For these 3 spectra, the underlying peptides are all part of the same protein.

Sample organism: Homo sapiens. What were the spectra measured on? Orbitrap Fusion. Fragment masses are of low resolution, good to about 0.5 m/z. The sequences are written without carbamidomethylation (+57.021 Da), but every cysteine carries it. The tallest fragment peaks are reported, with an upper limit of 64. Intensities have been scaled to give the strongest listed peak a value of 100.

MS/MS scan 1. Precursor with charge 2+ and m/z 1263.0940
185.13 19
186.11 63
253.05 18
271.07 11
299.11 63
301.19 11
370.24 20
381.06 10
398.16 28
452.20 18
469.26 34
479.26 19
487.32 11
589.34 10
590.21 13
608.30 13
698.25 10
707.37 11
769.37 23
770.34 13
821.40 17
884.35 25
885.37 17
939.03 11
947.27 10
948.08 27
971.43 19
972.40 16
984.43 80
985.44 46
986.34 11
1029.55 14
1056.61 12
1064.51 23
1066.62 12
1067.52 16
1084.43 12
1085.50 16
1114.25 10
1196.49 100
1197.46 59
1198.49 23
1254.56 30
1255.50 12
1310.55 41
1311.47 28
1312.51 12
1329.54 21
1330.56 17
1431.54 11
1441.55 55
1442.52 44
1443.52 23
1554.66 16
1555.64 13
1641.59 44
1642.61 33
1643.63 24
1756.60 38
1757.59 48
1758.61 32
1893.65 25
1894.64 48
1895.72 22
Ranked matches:
  ANIVAYHDSIMNPDYNVEFFR(+10.01) (confidence 99%)
Assignments: 185.13 = y1 | 186.11 = b2 | 271.07 = a3 | 299.11 = b3 | 370.24 = a4 | 381.06 = b4-NH3 | 398.16 = b4 | 452.20 = b5-NH3 | 469.26 = b5 | 479.26 = y3 | 590.21 = y4-H2O | 608.30 = y4 | 707.37 = y5 | 769.37 = b7 | 770.34 = b7 isotope | 821.40 = y6 | 884.35 = b8 | 885.37 = b8 isotope | 947.27 = y15++ | 971.43 = b9 | 984.43 = y7 | 985.44 = y7 isotope | 1064.51 = y17++ | 1067.52 = b10-NH3 | 1084.43 = b10 | 1114.25 = y18++ | 1196.49 = y9 | 1197.46 = y9 isotope | 1310.55 = y10 | 1311.47 = y10 isotope | 1329.54 = b12 | 1330.56 = b12 isotope | 1441.55 = y11 | 1442.52 = y11 isotope | 1554.66 = y12 | 1555.64 = y12 isotope | 1641.59 = y13 | 1642.61 = y13 isotope | 1756.60 = y14 | 1757.59 = y14 isotope | 1893.65 = y15

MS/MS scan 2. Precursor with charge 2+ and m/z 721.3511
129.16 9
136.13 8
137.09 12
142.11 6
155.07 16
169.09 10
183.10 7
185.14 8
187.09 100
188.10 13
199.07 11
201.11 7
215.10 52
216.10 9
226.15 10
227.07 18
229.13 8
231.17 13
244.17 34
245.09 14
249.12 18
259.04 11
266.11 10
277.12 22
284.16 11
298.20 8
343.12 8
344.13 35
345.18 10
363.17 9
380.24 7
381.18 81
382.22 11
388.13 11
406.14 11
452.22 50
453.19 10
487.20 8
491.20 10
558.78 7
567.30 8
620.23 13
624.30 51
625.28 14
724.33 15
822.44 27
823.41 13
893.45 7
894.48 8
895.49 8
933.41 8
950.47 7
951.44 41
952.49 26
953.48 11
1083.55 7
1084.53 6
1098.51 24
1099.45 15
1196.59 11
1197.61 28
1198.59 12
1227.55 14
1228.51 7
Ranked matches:
  DVEFEVVGDAPEK(+8.01) (confidence 99%)
Assignments: 137.09 = y1-H2O | 155.07 = y1 | 187.09 = a2 | 215.10 = b2 | 266.11 = y2-H2O | 284.16 = y2 | 344.13 = b3 | 363.17 = y3-H2O | 381.18 = y3 | 382.22 = y3 isotope | 452.22 = y4 | 453.19 = y4 isotope | 491.20 = b4 | 567.30 = y5 | 620.23 = b5 | 624.30 = y6 | 625.28 = y6 isotope | 822.44 = y8 | 823.41 = y8 isotope | 933.41 = y9-H2O | 951.44 = y9 | 952.49 = y9 isotope | 1098.51 = y10 | 1099.45 = y10 isotope | 1227.55 = y11 | 1228.51 = y11 isotope

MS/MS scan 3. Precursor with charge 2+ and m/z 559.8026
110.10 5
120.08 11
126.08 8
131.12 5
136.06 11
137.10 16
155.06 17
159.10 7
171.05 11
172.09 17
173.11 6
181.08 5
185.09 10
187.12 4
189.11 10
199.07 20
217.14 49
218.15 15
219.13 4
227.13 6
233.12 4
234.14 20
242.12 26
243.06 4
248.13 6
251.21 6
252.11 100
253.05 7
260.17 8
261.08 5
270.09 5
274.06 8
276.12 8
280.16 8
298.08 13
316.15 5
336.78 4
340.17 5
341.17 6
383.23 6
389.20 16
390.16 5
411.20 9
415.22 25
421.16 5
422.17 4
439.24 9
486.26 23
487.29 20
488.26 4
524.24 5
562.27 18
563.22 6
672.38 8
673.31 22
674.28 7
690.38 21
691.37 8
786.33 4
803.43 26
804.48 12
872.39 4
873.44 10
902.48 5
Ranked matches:
  ESVLQFYPK(+8.01) (confidence 99%)
Assignments: 120.08 = immonium F | 136.06 = immonium Y | 137.10 = y1-H2O | 155.06 = y1 | 189.11 = a2 | 199.07 = b2-H2O | 217.14 = b2 | 234.14 = y2-H2O | 252.11 = y2 | 298.08 = b3-H2O | 316.15 = b3 | 411.20 = b4-H2O | 415.22 = y3 | 562.27 = y4 | 563.22 = y4 isotope | 672.38 = y5-H2O | 673.31 = y5-NH3 | 674.28 = y5-NH3 isotope | 690.38 = y5 | 691.37 = y5 isotope | 786.33 = y6-NH3 | 803.43 = y6 | 804.48 = y6 isotope | 902.48 = y7

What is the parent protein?
SUMO-activating enzyme subunit 2 (UBA2, Q9UBT2).

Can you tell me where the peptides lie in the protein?
ESVLQFYPK (78-86), ANIVAYHDSIMNPDYNVEFFR (87-107), DVEFEVVGDAPEK (541-553).

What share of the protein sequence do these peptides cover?
43/640 residues (7%).